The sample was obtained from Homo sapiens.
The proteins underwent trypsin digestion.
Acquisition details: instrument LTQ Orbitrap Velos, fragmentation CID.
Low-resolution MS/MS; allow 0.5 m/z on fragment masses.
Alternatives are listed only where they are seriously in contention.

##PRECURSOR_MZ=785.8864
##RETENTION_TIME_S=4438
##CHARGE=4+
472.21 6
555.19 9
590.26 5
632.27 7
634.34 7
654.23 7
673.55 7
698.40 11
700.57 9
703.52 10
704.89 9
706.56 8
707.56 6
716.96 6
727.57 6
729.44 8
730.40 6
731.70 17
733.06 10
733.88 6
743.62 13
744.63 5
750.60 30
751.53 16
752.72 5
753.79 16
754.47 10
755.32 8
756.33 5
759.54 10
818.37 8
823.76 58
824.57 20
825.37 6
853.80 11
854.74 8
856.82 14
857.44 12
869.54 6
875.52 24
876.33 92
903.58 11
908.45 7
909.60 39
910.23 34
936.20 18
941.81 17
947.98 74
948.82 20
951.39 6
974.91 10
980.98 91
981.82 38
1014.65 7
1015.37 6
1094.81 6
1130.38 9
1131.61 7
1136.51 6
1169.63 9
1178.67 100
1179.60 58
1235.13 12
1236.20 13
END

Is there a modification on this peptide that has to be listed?
Yes. The peptide carries the following: a heavy SILAC label on K14, a heavy SILAC label on K29 and a heavy SILAC label on K30.

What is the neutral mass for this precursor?
3139.516 Da. Working: subtract the proton mass 1.00728 from the m/z, then multiply by 4.

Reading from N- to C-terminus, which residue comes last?
K (lysine).

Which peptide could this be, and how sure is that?
VTVDTGVIPASEEK(+8)AETPTAAEDDNEGDK(+8)K(+8) (0.99)

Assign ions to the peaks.
555.19 [b6-H2O+], 703.52 [y13++], 706.56 [y6+], 818.37 [y15++ or b16++], 823.76 [y23+++], 853.80 [y16++], 909.60 [y26+++], 936.20 [y8+], 947.98 [y27+++], 980.98 [y28+++], 1014.65 [y29+++], 1130.38 [y21++], 1136.51 [y10+], 1169.63 [b12+], 1178.67 [y22++], 1235.13 [y23++]